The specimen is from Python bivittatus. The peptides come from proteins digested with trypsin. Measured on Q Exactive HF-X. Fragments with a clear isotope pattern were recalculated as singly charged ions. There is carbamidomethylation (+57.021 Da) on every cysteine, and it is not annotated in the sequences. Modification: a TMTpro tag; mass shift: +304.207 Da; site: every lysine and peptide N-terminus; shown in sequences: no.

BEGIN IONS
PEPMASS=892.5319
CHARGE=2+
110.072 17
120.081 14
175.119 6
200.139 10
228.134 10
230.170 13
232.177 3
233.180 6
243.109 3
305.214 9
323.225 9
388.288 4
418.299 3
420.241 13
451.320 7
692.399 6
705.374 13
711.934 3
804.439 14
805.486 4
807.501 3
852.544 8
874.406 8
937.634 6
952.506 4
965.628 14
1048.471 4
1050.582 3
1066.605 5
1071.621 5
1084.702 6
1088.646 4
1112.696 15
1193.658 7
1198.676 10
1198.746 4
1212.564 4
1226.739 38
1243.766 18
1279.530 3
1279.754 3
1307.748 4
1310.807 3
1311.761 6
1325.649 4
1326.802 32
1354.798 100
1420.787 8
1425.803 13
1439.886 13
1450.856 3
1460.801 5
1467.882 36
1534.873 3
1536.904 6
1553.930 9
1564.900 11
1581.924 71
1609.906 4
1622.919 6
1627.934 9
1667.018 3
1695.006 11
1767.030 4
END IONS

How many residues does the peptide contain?
Number of residues: 10.

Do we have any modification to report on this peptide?
The answer is no.

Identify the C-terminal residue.
Alanine, symbol A.

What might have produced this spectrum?
DKLFNQINIA, 0.99

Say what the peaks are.
- b(1) +D, 420.241
- b(2) +K, 852.544
- b(3) +L, 965.628
- b(4) +F, 1112.696
- b(5) +N, 1226.739
- b(6) +Q, 1354.798
- b(7) +I, 1467.882
- b(8) +N, 1581.924
- b(9) +I, 1695.006
- b(7)-NH3, 1450.856
- b(8)-NH3, 1564.900
- a(3), 937.634
- a(4), 1084.702
- a(5), 1198.746
- a(6), 1326.802
- a(7), 1439.886
- a(8), 1553.930
- a(9), 1667.018
- internal-IN-CO, 200.139
- internal-IN, 228.134
- internal-NQ, 243.109
- internal-KLFN, 807.501
- imm F, 120.081
- tag ion, 305.214

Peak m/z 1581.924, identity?
Peak m/z 1581.924 -> b(8): the first 8 residues (DKLFNQIN), charge 1+.

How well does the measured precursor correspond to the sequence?
theoretical_mz=892.5317; error=+0.2 ppm.